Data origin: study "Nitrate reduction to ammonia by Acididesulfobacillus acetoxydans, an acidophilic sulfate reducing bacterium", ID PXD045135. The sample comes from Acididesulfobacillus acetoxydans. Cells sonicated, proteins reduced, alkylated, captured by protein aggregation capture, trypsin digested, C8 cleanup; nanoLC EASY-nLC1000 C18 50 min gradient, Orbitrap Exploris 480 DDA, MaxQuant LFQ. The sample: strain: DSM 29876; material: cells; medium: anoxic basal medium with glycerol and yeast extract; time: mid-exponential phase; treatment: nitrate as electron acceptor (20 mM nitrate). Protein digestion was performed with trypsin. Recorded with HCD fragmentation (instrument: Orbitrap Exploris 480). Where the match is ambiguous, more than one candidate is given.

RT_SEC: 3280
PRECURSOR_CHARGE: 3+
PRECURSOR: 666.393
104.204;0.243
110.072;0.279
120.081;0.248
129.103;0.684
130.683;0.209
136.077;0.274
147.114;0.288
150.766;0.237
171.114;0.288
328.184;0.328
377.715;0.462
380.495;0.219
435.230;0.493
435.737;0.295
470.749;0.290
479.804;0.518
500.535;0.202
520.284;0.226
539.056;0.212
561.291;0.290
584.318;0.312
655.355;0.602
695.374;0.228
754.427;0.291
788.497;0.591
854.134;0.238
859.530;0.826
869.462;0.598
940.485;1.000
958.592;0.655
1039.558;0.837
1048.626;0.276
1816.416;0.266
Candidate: RGIEQAVDAVVAELKAISK (0.99)
Mods: none
Chemical formula: C87H153N25O28
Bond coverage: 9 of 18
Protein match: Chaperonin GroEL (groEL, A0A8S0XW11)
Protein positions: 117-135
Annotation: 129.103 [y1-H2O]; 147.114 [y1]; 171.114 [internal-GI]; 328.184 [b6++]; 377.715 [b7++]; 435.230 [b8++]; 470.749 [b9++]; 479.804 [y9++]; 520.284 [b10++]; 584.318 [b5]; 655.355 [b6]; 754.427 [b7]; 788.497 [y7]; 859.530 [y8]; 869.462 [b8]; 940.485 [b9]; 958.592 [y9]; 1039.558 [b10]